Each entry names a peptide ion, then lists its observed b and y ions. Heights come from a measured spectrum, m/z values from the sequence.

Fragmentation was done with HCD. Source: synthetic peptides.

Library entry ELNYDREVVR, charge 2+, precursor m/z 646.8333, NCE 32
175.119 865 y1
243.134 113 b2
274.187 111 y2
329.703 999 y5(2+)
357.177 84 b3
373.256 208 y3
387.217 18 y6(2+)
468.749 63 y7(2+)
502.298 122 y4
525.770 98 y8(2+)
582.312 718 y9(2+)
635.267 42 b5
658.399 88 y5
791.368 52 b6
920.411 170 b7
1019.479 163 b8
1050.533 22 y8
1118.548 347 b9

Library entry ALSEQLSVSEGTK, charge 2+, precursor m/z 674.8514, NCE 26
147.113 47 y1
185.128 362 b2
248.160 31 y2
272.160 140 b3
305.182 117 y3
354.182 6 y7(2+)
401.203 83 b4
434.225 85 y4
474.753 117 y9(2+)
521.257 385 y5
529.262 164 b5
539.275 38 y10(2+)
582.791 202 y11(2+)
620.325 209 y6
639.333 91 y12(2+)
642.346 145 b6
707.357 999 y7
729.378 31 b7
820.441 707 y8
828.446 20 b8
915.478 13 b9
948.500 491 y9
1044.521 6 b10
1077.542 223 y10
1164.574 842 y11
1202.590 6 b12
1277.658 8 y12

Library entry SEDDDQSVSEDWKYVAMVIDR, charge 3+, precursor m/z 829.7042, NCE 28
175.119 404 y1
217.082 958 b2
332.109 377 b3
403.230 126 y3
447.136 157 b4
562.163 195 b5
633.339 247 y5
698.358 149 y11(2+)
704.376 657 y6
762.879 165 y12(2+)
777.253 122 b7
803.444 439 y7
806.395 989 y13(2+)
855.930 516 y14(2+)
899.446 923 y15(2+)
963.475 361 y16(2+)
966.508 570 y8
1020.988 480 y17(2+)
1078.502 383 y18(2+)
1136.015 999 y19(2+)

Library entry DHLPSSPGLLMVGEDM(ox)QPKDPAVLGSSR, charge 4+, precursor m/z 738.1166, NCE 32
175.119 44 y1
253.093 234 b2
260.148 8 y5(2+)
262.151 21 y2
349.183 23 y3
366.177 394 b3
367.677 6 b7(2+)
393.727 14 y8(2+)
396.188 88 b8(2+)
406.204 168 y4
452.730 277 b9(2+)
463.230 13 b4
509.272 311 b10(2+)
515.288 6 y10(2+)
519.289 168 y5
550.262 27 b5
563.814 66 y11(2+)
574.792 72 b11(2+)
618.357 49 y6
627.844 10 y12(2+)
637.294 125 b6
644.977 6 y18(3+)
689.394 17 y7
701.361 143 y13(2+)
717.358 8 b14(2+)
720.366 16 y20(3+)
734.347 8 b7
758.875 105 y14(2+)
771.724 10 y22(3+)
786.447 432 y8
791.368 415 b8
823.396 124 y15(2+)
851.907 999 y16(2+)
901.441 648 y17(2+)
904.452 545 b9
966.961 371 y18(2+)
1017.536 339 b10
1023.503 90 y19(2+)
1024.993 17 b19(2+)
1029.569 16 y10
1126.621 225 y11
1148.577 127 b11
1254.680 13 y12

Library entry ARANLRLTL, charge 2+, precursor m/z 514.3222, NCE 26
132.102 196 y1
228.146 306 b2
233.150 341 y2
341.709 541 b6(2+)
398.251 271 b7(2+)
448.775 646 b8(2+)
478.804 82 y8(2+)
502.335 160 y4
526.310 86 b5
615.419 159 y5
729.462 166 y6
800.499 999 y7

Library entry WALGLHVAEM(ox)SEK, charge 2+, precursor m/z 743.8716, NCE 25
147.113 201 y1
258.124 311 b2
541.313 158 b5
558.771 223 y10(2+)
615.313 999 y11(2+)
650.832 329 y12(2+)
678.372 208 b6
710.303 295 y6
777.441 215 b7
809.371 278 y7
946.430 551 y8
977.520 180 b9
1059.514 185 y9
1116.535 297 y10
1340.630 161 b12

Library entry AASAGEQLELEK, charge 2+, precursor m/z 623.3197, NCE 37
143.081 911 b2
147.113 459 y1
230.114 478 b3
276.155 271 y2
358.172 26 b5
389.239 541 y3
487.215 21 b6
518.282 508 y4
631.366 503 y5
759.425 410 y6
888.467 223 y7
945.489 999 y8
1016.526 330 y9
1103.558 303 y10

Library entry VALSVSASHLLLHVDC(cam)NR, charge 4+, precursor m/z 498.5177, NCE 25
171.113 276 b2
175.119 14 y1
284.197 20 b3
400.677 33 y6(2+)
478.914 23 y12(3+)
507.925 163 y13(3+)
540.947 257 y14(3+)
564.219 22 y4
569.958 661 y15(3+)
570.303 313 y9(2+)
607.653 999 y16(3+)
631.332 339 y17(3+)
638.833 80 y10(2+)
663.288 71 y5
682.349 177 y11(2+)
717.867 139 y12(2+)
761.383 574 y13(2+)
800.347 33 y6
810.917 169 y14(2+)
854.433 270 y15(2+)
913.431 19 y7

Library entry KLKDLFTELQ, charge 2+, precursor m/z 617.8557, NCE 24
147.076 200 y1
242.186 75 b2
260.160 185 y2
370.281 46 b3
389.203 37 y3
423.758 22 b7(2+)
485.308 67 b4
488.279 365 b8(2+)
490.251 39 y4
544.821 999 b9(2+)
598.392 106 b5
637.319 22 y5
745.461 115 b6
750.403 16 y6
846.508 80 b7
975.551 232 b8
993.525 24 y8
1088.635 252 b9
1106.609 32 y9

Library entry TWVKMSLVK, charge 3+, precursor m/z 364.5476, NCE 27
147.113 467 y1
246.181 285 y2
288.134 402 b2
353.220 305 y6(2+)
359.265 81 y3
387.203 58 b3
402.754 516 y7(2+)
446.297 374 y4
495.794 269 y8(2+)
577.338 999 y5
705.433 640 y6
733.370 20 b6
804.501 138 y7

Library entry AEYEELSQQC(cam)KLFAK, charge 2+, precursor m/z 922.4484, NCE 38
147.113 386 y1
201.087 999 b2
218.150 422 y2
364.150 367 b3
365.218 415 y3
478.302 269 y4
493.193 227 b4
555.292 42 y9(2+)
606.397 177 y5
622.235 149 b5
735.320 59 b6
766.428 227 y6
894.487 295 y7
950.410 47 b8
1022.545 65 y8
1109.577 404 y9
1222.661 195 y10
1351.704 118 y11
1479.678 34 b12
1480.746 73 y12